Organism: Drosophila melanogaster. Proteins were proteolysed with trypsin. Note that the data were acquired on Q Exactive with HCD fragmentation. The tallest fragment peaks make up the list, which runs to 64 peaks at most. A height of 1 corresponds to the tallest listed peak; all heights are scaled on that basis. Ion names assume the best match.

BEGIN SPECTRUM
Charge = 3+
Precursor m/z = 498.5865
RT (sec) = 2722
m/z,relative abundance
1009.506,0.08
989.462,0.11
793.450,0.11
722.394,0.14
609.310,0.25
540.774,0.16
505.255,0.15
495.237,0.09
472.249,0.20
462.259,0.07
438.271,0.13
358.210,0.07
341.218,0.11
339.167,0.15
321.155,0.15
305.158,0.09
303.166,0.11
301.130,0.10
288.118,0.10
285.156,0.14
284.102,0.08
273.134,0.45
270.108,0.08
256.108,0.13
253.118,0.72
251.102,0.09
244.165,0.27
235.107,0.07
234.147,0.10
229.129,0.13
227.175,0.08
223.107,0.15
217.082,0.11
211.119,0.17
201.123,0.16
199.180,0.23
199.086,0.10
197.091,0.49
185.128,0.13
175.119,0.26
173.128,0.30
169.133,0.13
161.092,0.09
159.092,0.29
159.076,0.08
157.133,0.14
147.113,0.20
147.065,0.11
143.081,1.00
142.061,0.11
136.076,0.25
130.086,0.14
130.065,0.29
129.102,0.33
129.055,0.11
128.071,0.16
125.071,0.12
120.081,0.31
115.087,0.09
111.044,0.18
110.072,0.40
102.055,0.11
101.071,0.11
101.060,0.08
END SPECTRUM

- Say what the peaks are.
  147.11 [y1+]; 244.17 [y2+]; 358.21 [y3+]; 472.25 [y4+]; 609.31 [y5+]; 305.16 [y5++]; 722.39 [y6+]; 1009.51 [y9+]; 505.26 [y9++]; 540.77 [y10++]; 301.13 [b2+]; 129.10 [y1-H2O+]; 130.09 [y1-NH3+]; 284.10 [b2-NH3+]; 273.13 [a2+]; 270.11 [int(ASE-H2O)]; 288.12 [int(ASE)]; 102.06 [imm. E]; 110.07 [imm. H]; 159.09 [imm. W]

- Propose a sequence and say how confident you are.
  NWLASEALHNNPK [very strong]